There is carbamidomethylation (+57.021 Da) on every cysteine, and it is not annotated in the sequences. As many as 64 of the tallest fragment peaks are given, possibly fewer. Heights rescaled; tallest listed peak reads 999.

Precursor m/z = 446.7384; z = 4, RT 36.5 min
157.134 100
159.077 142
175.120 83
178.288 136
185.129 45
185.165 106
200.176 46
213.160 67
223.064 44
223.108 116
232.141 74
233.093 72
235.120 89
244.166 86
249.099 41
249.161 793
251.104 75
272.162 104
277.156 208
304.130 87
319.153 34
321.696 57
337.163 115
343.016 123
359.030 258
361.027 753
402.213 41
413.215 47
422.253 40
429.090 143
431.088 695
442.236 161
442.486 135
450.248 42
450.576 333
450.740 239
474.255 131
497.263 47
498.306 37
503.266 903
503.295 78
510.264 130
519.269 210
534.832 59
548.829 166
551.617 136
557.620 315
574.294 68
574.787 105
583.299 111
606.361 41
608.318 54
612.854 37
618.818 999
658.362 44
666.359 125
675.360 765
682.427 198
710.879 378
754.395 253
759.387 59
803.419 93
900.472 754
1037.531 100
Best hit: LYSAIAQHPHYNTIR
Match probability: 0.99
Next best: none found
Elemental formula: C81H122N24O22
Cleavages seen: 12 of 14
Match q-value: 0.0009
Source protein: Protein YdcF (ydcF, P34209)
Location: 78-92
Neutral mass: 1782.924 Da
Order not shown by the fragments: N12-I14
Labelled peaks:
mz,ion
175.120,y1
503.295,y4
666.359,y5
803.419,y6
402.213,y6 2+
900.472,y7
450.740,y7 2+
1037.531,y8
519.269,y8 2+
583.299,y9 2+
618.818,y10 2+
675.360,y11 2+
450.576,y11 3+
710.879,y12 2+
474.255,y12 3+
754.395,y13 2+
503.266,y13 3+
557.620,y14 3+
277.156,b2
510.264,y8-H2O 2+
574.294,y9-H2O 2+
574.787,y9-NH3 2+
249.161,a2
442.236,precursor-H2O 4+
442.486,precursor-NH3 4+
157.134,int AI-CO
159.077,int SA
185.129,int AI
223.108,int YS-CO
233.093,int YS-H2O
235.120,int HP
251.104,int YS
272.162,int SAI
337.163,int AQH
450.248,int IAQH

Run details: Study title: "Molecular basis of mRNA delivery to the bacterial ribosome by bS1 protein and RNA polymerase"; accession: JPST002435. Sample species: Escherichia coli. For digestion, trypsin was used. Acquired on Orbitrap Fusion Lumos with HCD.